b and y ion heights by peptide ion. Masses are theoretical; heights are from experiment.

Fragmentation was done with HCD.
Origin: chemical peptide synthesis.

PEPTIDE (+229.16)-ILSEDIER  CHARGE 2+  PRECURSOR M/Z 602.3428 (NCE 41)
175.119	94	y1
304.162	8	y2
343.254	40	b1
417.246	67	y3
456.338	23	b2
532.273	16	y4
543.370	13	b3
661.315	2	y5
672.413	16	b4
748.347	14	y6
787.440	100	b5
861.431	22	y7
900.524	5	b6

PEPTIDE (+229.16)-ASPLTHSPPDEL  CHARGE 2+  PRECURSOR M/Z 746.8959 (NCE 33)
301.207	4	b1
388.239	9	b2
418.745	4	b6++
462.261	12	b7++
473.224	15	y4
510.787	12	b8++
570.277	100	y5
598.376	8	b4
616.827	9	b10++
657.309	9	y6
681.349	11	b11++
699.424	17	b5
794.368	2	y7
836.483	28	b6
923.515	42	b7

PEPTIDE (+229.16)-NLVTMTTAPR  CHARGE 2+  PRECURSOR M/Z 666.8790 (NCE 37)
175.119	94	y1
272.172	43	y2
343.209	20	y3
344.213	100	b1
457.297	84	b2
545.304	11	y5
556.366	80	b3
657.413	82	b4
676.345	11	y6
777.392	51	y7
788.454	37	b5
876.461	46	y8
889.501	27	b6
989.545	35	y9
990.549	30	b7
1061.586	13	b8

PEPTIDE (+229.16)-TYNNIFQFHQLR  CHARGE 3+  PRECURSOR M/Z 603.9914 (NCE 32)
175.119	14	y1
277.164	7	y4++
288.203	6	y2
331.218	7	b1
350.698	7	y5++
414.727	2	y6++
416.262	13	y3
488.262	11	y7++
494.281	15	b2
553.320	26	y4
608.324	36	b3
700.389	40	y5
722.367	100	b4
761.886	2	b10++
818.428	6	b11++
828.448	51	y6
835.451	35	b5
975.516	58	y7
982.520	10	b6
1088.600	2	y8
1110.578	5	b7
1257.646	3	b8

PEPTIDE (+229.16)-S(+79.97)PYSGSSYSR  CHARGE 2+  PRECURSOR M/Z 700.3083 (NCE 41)
175.119	100	y1
262.151	18	y2
397.169	48	b1
425.214	12	y3
512.246	12	y4
599.278	8	y5
656.300	23	y6
657.285	9	b3
743.332	39	y7
888.370	7	b6
906.395	27	y8
1003.448	76	y9

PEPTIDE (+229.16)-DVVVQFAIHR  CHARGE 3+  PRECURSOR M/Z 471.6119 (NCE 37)
175.119	39	y1
213.135	2	y3++
248.653	2	y4++
312.178	12	y2
322.187	2	y5++
345.197	20	b1
425.262	16	y3
444.266	67	b2
496.299	27	y4
543.334	100	b3
642.402	32	b4
643.367	40	y5
770.461	14	b5
771.426	20	y6
870.494	4	y7

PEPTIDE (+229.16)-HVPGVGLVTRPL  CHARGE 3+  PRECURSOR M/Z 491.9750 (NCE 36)
132.102	1	y1
184.118	1	b1++
229.155	12	y2
233.652	3	b2++
282.179	3	b3++
293.190	2	y5++
310.690	34	b4++
360.224	5	b5++
367.229	66	b1
385.256	5	y3
388.734	21	b6++
466.298	100	b2
504.814	5	y10++
545.335	2	b9++
585.372	51	y5
620.372	32	b4
698.456	13	y6
719.440	6	b5
755.477	65	y7
776.462	15	b6
854.546	6	y8
889.546	2	b7
911.567	15	y9
1008.620	3	y10

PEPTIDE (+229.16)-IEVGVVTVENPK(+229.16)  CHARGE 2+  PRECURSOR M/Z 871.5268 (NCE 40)
343.254	36	b1
376.276	22	y1
472.297	77	b2
473.328	100	y2
571.365	23	b3
587.371	17	y3
628.387	48	b4
716.414	11	y4
727.455	43	b5
815.482	5	y5
826.524	22	b6
916.530	7	y6
927.571	15	b7
1015.599	4	y7
1026.640	4	b8
1155.682	5	b9
1171.688	3	y9
1269.725	3	b10

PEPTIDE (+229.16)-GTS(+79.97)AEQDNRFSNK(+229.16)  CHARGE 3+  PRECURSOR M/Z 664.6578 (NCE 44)
287.192	33	b1
376.276	59	y1
388.239	22	b2
440.764	5	y5++
490.319	31	y2
497.785	100	y6++
555.299	6	y7++
577.351	62	y3
619.328	9	y8++
683.849	3	y9++
719.368	3	y10++
724.419	39	y4

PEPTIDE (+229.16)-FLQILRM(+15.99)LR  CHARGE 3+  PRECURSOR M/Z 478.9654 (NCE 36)
175.119	49	y1
288.203	14	y2
377.239	50	b1
435.238	5	y3
473.287	12	y7++
490.323	76	b2
500.829	29	b6++
529.829	4	y8++
618.381	100	b3
630.889	5	b8++
731.465	35	b4
844.549	10	b5
1058.650	3	y8

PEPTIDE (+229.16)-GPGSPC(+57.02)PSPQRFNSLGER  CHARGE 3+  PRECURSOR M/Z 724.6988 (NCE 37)
175.119	93	y1
287.192	38	b1
361.183	9	y3
384.244	1	b2
441.266	14	b3
474.267	6	y4
489.759	3	y8++
528.298	100	b4
561.299	8	y5
602.315	10	y10++
645.831	2	y11++
675.342	9	y6
675.843	9	b11++
694.357	27	y12++
749.377	2	b12++
774.373	2	y13++
785.381	37	b6
806.399	6	b13++
822.410	13	y7
822.899	12	y14++
849.915	9	b14++
906.457	5	b15++
934.967	10	b16++
943.452	21	y17++
969.466	10	b8
978.512	1	y8
999.489	27	b17++

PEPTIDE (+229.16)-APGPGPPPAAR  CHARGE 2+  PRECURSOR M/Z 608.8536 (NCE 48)
175.119	53	y1
246.156	6	y2
256.153	7	y5++
301.207	86	b1
304.679	12	y6++
317.193	2	y3
381.716	3	y8++
398.260	5	b2
414.246	16	y4
455.282	44	b3
511.299	27	y5
608.352	35	y6
609.356	100	b5
665.373	22	y7
762.426	14	y8
819.447	18	y9
916.500	45	y10

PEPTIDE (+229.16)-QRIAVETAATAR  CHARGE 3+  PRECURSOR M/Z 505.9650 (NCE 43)
175.119	100	y1
246.156	13	y2
257.669	45	b2++
314.211	9	b3++
347.204	14	y3
349.729	16	b4++
358.229	18	b1
399.263	8	b5++
418.241	34	y4
463.785	51	b6++
489.278	42	y5
514.309	61	b7++
549.827	80	b8++
579.833	5	y11++
585.346	38	b9++
590.326	59	y6
635.869	9	b10++
698.451	4	b4
719.368	49	y7
818.437	18	y8
889.474	20	y9
926.562	6	b6
1002.558	14	y10
1027.610	3	b7
1098.647	4	b8

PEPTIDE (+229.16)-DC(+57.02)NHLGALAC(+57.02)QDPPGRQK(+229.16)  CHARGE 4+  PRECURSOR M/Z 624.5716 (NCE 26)
378.668	16	b4++
435.210	12	b5++
456.285	100	y6++
463.721	5	b6++
499.240	8	b7++
555.782	7	b8++
580.652	1	y14+++
591.300	4	b9++
619.271	2	b3
657.843	5	y9++
671.316	1	b10++
693.362	8	y10++
749.904	3	y11++
756.330	3	b4
785.422	2	y12++
792.858	40	b12++
813.933	18	y13++
870.475	2	y14++
911.562	1	y6